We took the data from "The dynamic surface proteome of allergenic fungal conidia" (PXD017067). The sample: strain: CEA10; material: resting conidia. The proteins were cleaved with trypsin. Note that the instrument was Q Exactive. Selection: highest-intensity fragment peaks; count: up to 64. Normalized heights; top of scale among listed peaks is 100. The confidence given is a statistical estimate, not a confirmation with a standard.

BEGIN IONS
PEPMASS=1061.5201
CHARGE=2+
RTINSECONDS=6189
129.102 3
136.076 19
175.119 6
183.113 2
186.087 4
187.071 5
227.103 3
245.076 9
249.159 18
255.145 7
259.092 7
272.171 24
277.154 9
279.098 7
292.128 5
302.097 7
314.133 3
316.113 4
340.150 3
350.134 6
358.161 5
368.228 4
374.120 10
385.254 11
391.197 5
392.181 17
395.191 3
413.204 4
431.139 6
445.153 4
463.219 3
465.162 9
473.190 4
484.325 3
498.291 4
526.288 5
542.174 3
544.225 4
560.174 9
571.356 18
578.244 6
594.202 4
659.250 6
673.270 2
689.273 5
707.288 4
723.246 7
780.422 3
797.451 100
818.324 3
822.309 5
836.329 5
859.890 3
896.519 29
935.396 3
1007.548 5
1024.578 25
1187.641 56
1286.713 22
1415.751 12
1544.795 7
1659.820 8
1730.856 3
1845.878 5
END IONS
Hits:
* IYDADEEVYQVPESVLPR: firm
Modified residues: none
Theoretical neutral mass: 2121.0266 Da
Matched intensity: 90%
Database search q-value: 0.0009
From protein: Probable alpha/beta-glucosidase agdC (agdC, Q4WRH9)
Position in protein: 78-95
Residues whose order the peaks leave open: I1-Y2, P12-E13
Explained peaks: 175.119 is y1, 272.171 is y2, 385.254 is y3, 484.325 is y4, 571.356 is y5, 797.451 is y7, 896.519 is y8, 1024.578 is y9, 1187.641 is y10, 1286.713 is y11, 1415.751 is y12, 1544.795 is y13, 1659.820 is y14, 1730.856 is y15, 1845.878 is y16, 277.154 is b2, 392.181 is b3, 463.219 is b4, 578.244 is b5, 707.288 is b6, 836.329 is b7, 935.396 is b8, 255.145 is y2-NH3, 368.228 is y3-NH3, 780.422 is y7-NH3, 1007.548 is y9-NH3, 689.273 is b6-H2O, 818.324 is b7-H2O, 249.159 is a2, 187.071 is int DA, 227.103 is int PE, 245.076 is int DE, 259.092 is int EE, 279.098 is int YD, 292.128 is int YQ, 302.097 is int DAD, 314.133 is int PES, 316.113 is int ADE, 340.150 is int EEV-H2O, 350.134 is int YDA, 358.161 is int EEV, 374.120 is int DEE, 391.197 is int VYQ, 413.204 is int VPES, 431.139 is int DADE, 445.153 is int ADEE, 465.162 is int YDAD, 473.190 is int DEEV, 526.288 is int PESVL, 136.076 is imm. Y